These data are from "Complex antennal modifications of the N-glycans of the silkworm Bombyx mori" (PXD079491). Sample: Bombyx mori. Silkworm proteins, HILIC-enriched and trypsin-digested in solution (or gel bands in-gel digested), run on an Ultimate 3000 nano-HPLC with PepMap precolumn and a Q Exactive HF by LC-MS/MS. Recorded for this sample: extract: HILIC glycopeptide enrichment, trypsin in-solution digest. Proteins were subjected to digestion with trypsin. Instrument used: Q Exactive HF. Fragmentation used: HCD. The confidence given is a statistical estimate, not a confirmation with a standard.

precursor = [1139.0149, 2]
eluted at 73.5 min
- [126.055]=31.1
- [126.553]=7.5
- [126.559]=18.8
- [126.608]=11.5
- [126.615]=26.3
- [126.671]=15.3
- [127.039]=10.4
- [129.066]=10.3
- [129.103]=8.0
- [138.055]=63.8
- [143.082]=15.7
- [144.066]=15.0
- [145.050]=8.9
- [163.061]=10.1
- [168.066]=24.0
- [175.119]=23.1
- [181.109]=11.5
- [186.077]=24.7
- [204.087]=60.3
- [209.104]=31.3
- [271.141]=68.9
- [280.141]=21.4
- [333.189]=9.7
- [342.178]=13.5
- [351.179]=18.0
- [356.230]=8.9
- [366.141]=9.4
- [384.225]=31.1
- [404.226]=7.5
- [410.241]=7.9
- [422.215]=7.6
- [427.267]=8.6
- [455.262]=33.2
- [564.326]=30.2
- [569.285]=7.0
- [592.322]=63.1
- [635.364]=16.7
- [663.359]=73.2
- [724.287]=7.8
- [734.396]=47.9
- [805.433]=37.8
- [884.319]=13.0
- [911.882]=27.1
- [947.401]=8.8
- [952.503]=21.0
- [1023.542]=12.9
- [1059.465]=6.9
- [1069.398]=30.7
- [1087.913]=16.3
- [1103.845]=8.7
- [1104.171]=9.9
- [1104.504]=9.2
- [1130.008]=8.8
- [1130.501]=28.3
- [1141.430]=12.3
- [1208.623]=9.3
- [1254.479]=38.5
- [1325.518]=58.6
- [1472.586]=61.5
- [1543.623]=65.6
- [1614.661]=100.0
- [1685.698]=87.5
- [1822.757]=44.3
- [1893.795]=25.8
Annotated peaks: 1614.66 = y15 | 1685.70 = y16 | 663.36 = b7 | 271.14 = b3 | 1543.62 = y14 | 592.32 = b6 | 1472.59 = y13 | 1325.52 = y12 | 734.40 = b8 | 1822.76 = y17 | 1254.48 = y11 | 805.43 = b9 | 455.26 = b5 | 209.10 = internal AH | 384.23 = b4 | 1069.40 = y9 | 564.33 = a6 | 1130.50 = precursor-NH3²⁺ | 911.88 = y17²⁺ | 1893.80 = y18 | 175.12 = y1 | 280.14 = internal AHA | 952.50 = b10 | 351.18 = internal AHAA | 635.36 = a7 | 143.08 = b2 | 884.32 = y7 | 1023.54 = b11 | 181.11 = internal AH-CO | 129.07 = internal AG | 333.19 = y3 | 1208.62 = b13 | 356.23 = a4 | 1130.01 = precursor-H2O²⁺ | 947.40 = y18²⁺ | 427.27 = a5 | 724.29 = y6 | 404.23 = y4 | 1059.47 = y20-NH3²⁺
Likeliest peptide: AAQIAHAAAFANAGQC[Carbamidomethyl]C[Carbamidomethyl]C[Carbamidomethyl]AGTR (prob. 99%)
Modifications: carbamidomethylation on C16, carbamidomethylation on C17 and carbamidomethylation on C18
Molecular formula: C91H145N33O30S3
Monoisotopic mass: 2275.9997 Da
Mass error: +6.8 ppm
Explained intensity: 74%
Species: Bombyx mori